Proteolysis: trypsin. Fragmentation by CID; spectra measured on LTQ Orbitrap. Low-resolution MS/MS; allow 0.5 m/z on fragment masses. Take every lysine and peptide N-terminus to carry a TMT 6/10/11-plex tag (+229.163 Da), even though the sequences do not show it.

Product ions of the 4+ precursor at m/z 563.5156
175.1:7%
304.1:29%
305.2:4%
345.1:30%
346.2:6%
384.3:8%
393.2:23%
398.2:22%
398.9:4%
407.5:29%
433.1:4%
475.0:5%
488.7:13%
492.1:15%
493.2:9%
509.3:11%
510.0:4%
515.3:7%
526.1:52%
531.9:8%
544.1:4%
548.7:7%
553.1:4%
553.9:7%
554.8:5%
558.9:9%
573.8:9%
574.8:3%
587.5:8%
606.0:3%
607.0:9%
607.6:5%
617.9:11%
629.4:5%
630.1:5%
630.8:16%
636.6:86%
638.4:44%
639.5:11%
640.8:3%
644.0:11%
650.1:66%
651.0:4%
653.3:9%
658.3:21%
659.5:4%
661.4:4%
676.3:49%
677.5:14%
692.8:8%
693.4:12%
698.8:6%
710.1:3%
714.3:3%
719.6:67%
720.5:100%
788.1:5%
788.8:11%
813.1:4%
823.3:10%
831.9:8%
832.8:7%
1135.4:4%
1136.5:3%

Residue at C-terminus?
R (arginine).

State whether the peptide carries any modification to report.
No modifications to list.

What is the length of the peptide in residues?
Residues: 16.

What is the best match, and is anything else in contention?
DFPSHYEEALRDEEER (prob. 99%)

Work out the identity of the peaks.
{"y1": 175.1, "y2": 304.1, "b1": 345.1, "b5^2": 407.5, "y3": 433.1, "b6^2": 488.7, "b2": 492.1, "y8^2": 509.3, "y12^3": 526.1, "y4-18": 544.1, "parent-18^4": 558.9, "y9^2": 573.8, "b13^3": 607.0, "b8^2": 617.9, "y15^3": 636.6, "y10^2": 638.4, "b14^3": 650.1, "b9^2": 653.3, "b4-18": 658.3, "b4-18+i": 659.5, "b4": 676.3, "b4+i": 677.5, "y11^2": 719.6, "y12^2": 788.8, "y13-17^2 or y13-18^2": 823.3, "y13^2": 831.9}

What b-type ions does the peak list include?
b1, b2, b4, b5, b6, b8, b9, b13 and b14.